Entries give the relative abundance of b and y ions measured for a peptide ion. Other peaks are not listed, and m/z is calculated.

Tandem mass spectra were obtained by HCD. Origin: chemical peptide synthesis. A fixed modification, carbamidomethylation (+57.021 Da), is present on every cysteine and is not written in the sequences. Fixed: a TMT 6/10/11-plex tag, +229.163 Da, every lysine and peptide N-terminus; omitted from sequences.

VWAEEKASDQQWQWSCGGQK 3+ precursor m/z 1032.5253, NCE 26
329.239	20	b1
376.276	11	y1
504.334	3	y2
515.318	5	b2
526.263	3	y7^2+
561.356	8	y3
601.353	8	b6^2+
618.377	18	y4
636.871	11	b7^2+
680.387	6	b8^2+
683.332	4	y9^2+
715.398	6	b4
737.901	100	b9^2+
778.408	16	y5
801.930	15	b10^2+
844.440	7	b5
865.440	42	y6
865.959	34	b11^2+
958.999	31	b12^2+
1023.028	44	b13^2+
1051.519	32	y7
1116.068	21	b14^2+
1159.584	9	b15^2+
1179.578	11	y8
1365.657	6	y9
1384.169	8	y19^2+
1621.774	8	y11

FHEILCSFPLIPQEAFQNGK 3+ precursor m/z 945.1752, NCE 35
322.174	20	b3^2+
376.276	18	y1
377.239	4	b1
378.716	28	b4^2+
433.297	23	y2
435.258	30	b5^2+
514.298	12	b2
515.273	25	b6^2+
547.340	33	y3
558.789	13	b7^2+
624.333	18	y9^2+
632.323	10	b8^2+
643.340	35	b3
675.399	28	y4
680.850	6	b9^2+
756.424	37	b4
822.467	26	y5
869.508	36	b5
893.504	22	y6
1022.547	21	y7
1029.539	14	b6
1116.571	16	b7
1150.605	5	y8
1229.625	6	b19^2+
1247.658	100	y9
1263.639	18	b8
1360.742	6	y10
1473.776	16	b10
1570.879	4	y12
1586.860	7	b11

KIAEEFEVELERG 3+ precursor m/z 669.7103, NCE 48
181.095	3	y3^2+
232.140	65	y2
294.218	70	b1^2+
350.760	36	b2^2+
361.183	13	y3
386.278	43	b3^2+
416.214	1	y7^2+
450.800	63	b4^2+
474.267	46	y4
515.321	100	b5^2+
587.428	26	b1
588.855	34	b6^2+
603.310	15	y5
653.376	50	b7^2+
700.512	6	b2
702.378	26	y6
702.911	3	b8^2+
771.549	4	b3
831.421	9	y7
900.592	7	b4
978.489	12	y8
1029.635	8	b5
1107.532	6	y9
1176.703	2	b6
1236.574	2	y10
1305.745	3	b7
1307.611	5	y11
1420.695	3	y12